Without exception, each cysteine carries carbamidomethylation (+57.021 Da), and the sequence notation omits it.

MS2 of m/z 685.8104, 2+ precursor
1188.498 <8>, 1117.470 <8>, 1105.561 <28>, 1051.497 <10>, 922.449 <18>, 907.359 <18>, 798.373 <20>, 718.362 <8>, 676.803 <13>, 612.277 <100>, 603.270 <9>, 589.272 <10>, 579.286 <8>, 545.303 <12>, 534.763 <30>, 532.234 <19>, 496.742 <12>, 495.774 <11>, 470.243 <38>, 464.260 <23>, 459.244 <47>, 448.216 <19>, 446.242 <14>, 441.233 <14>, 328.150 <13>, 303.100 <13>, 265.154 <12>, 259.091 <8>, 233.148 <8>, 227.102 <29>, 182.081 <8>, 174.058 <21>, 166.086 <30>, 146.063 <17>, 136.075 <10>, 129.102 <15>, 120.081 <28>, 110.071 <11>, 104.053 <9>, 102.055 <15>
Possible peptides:
* [Acetyl]-MEEGFRDRAAF | 99%
Modifications: acetylation on the N-terminus
Calculated monoisotopic mass: 1369.6085 Da
Precursor mass error: -1.6 ppm
Explained intensity: 47%
Cleavages seen: 7 of 10
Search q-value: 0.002
Precursor neutral mass: 1369.606 Da
Peak identities: Imm-E (102.055); Imm-M (104.053); Imm-F (120.081); a1 (146.063); y1 (166.086); b1 (174.058); internal-EE (259.091); b2 (303.100); y4 (464.260); y8++ (470.243); b8++ (532.234); y9++ (534.763); y5 (579.286); b10++ (603.270); parent-H2O++ (676.803); y6-NH3 (718.362); b7 (907.359); y8-NH3 (922.449); y9-NH3 (1051.497); b9-NH3 (1117.470); b10-NH3 (1188.498)

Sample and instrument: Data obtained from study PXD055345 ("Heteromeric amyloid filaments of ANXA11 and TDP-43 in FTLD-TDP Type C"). organism=Homo sapiens. Conditions of this sample: material: prefrontal cortex, sarkosyl-insoluble filament extract; clinical group: FTLD-TDP type C; extract: sarkosyl-insoluble, chymotrypsin digest; fraction: 2. Peptides were generated by digestion with chymotrypsin. Instrument: Q Exactive Plus; fragmentation: HCD.